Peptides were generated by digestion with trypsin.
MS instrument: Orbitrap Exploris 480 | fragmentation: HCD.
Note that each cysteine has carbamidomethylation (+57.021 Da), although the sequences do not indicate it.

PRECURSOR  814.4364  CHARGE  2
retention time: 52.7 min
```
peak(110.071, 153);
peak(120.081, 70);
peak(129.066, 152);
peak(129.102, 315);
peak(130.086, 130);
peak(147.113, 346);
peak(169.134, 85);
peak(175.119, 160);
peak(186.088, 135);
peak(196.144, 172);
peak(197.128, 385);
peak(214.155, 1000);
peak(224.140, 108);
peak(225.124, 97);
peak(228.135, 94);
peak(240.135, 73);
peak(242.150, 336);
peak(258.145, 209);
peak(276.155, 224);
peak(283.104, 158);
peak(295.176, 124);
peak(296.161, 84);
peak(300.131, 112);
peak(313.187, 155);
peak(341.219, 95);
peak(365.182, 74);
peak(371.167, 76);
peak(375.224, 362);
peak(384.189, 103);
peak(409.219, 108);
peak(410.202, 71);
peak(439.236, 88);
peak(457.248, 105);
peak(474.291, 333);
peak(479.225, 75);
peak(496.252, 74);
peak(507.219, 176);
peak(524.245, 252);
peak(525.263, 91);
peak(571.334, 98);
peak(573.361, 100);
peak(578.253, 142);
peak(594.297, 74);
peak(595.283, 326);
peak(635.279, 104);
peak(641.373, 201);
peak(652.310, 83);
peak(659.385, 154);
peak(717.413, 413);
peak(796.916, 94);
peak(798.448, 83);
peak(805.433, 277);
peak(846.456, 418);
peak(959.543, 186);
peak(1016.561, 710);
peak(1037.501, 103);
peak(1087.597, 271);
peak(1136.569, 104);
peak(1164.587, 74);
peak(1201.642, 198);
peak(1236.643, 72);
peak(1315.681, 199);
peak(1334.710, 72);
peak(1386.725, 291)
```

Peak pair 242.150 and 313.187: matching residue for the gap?
Gap: 71.037 | Match: alanine (A) | Residue mass: 71.037

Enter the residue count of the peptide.
The peptide is 16 residues long.

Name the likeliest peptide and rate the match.
QIANNAGLEGSVVVEK, 99%

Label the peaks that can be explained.
147.113  y1
276.155  y2
375.224  y3
474.291  y4
573.361  y5
717.413  y7
846.456  y8
959.543  y9
1016.561  y10
1087.597  y11
1201.642  y12
1315.681  y13
1386.725  y14
242.150  b2
313.187  b3
129.102  y1-H2O
130.086  y1-NH3
258.145  y2-H2O
224.140  b2-H2O
225.124  b2-NH3
295.176  b3-H2O
296.161  b3-NH3
409.219  b4-H2O
410.202  b4-NH3
524.245  b5-NH3
594.297  b6-H2O
595.283  b6-NH3
652.310  b7-NH3
1037.501  b11-H2O
1136.569  b12-H2O
1334.710  b14-H2O
214.155  a2
805.433  parent-H2O^2
129.066  internal AG
186.088  internal AN
300.131  internal ANN
371.167  internal ANNA

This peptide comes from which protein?
Chaperonin GroEL (groL, A0A857DKG4), residues 450 to 465.

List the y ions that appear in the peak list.
y1, y2, y3, y4, y5, y7, y8, y9, y10, y11, y12, y13 and y14.

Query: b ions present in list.
b2 and b3.

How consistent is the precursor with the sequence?
The computed m/z is 814.4361; the error is therefore +0.3 ppm.